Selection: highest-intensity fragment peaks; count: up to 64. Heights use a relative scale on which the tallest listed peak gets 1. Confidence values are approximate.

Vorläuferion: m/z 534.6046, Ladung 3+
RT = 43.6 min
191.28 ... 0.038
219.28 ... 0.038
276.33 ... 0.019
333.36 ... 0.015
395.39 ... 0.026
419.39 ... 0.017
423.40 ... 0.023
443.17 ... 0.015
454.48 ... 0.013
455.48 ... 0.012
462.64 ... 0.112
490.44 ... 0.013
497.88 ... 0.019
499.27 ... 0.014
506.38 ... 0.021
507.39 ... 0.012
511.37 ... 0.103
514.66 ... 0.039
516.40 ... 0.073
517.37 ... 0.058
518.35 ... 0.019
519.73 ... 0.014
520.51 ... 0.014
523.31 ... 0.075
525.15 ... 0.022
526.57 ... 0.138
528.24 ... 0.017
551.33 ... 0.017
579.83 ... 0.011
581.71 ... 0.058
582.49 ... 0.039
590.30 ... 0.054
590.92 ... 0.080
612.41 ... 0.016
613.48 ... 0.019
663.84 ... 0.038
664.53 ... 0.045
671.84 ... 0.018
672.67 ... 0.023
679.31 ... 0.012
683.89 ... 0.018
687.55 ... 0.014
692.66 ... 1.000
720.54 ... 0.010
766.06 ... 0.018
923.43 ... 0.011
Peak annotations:
462.64	y7++
526.57	y9++ +GA
663.84	y11++ +FQ
692.66	y12++ +G
511.37	y13+++ +F
219.28	b2 +AF
423.40	b4 +GF
191.28	a2
395.39	a4
Candidates, best first:
#1 AFGFQGAPHQWISR, very strong, 99%
PTMs: none
Precursor mass error: +1.3 ppm
Bond coverage: 6 of 13
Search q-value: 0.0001
Source protein: 1,4-alpha-glucan branching enzyme (CHLRE_06g270100v5, A0A2K3DNA7)
Residues: 734-747
Taxon: Chlamydomonas reinhardtii

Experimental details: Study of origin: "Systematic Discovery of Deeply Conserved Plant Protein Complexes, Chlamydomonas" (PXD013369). The sample derives from Chlamydomonas reinhardtii. Conditions of this sample: run type: fraction series; material: whole cells; fraction: 50. The protein sample was treated with trypsin for digestion. Fragmentation technique: CID. MS2 resolution: low (0.5 m/z tolerance).